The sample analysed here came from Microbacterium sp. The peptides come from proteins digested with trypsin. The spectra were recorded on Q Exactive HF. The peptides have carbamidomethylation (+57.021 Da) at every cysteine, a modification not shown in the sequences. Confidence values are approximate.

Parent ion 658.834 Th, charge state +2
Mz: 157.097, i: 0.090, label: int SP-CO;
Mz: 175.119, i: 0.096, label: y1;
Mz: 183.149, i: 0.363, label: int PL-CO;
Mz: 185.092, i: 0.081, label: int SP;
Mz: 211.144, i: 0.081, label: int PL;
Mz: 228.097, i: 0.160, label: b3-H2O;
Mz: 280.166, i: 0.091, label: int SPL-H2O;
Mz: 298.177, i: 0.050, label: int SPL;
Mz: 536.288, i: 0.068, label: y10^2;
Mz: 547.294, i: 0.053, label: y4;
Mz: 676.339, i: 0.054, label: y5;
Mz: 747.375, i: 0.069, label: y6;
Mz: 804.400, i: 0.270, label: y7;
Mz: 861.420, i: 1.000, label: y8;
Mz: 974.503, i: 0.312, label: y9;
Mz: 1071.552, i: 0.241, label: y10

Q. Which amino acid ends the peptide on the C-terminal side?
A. That is arginine (R).

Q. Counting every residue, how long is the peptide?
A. 13 residues.

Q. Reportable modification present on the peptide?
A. None to report.

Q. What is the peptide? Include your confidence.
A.
1) GTSPLGGAESWVR: confident

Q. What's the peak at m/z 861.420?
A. m/z: 861.420 | Ion: y8 | Description: the last 8 residues (GGAESWVR), charge 1+

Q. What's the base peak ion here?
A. The signal at m/z 861.420 is annotated y8: the last 8 residues (GGAESWVR), charge 1+.

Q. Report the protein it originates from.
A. Leucine--tRNA ligase (leuS, A0A4Y4B777, Microbacterium maritypicum), residues 513 to 525.

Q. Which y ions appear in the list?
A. y1, y4, y5, y6, y7, y8, y9 and y10.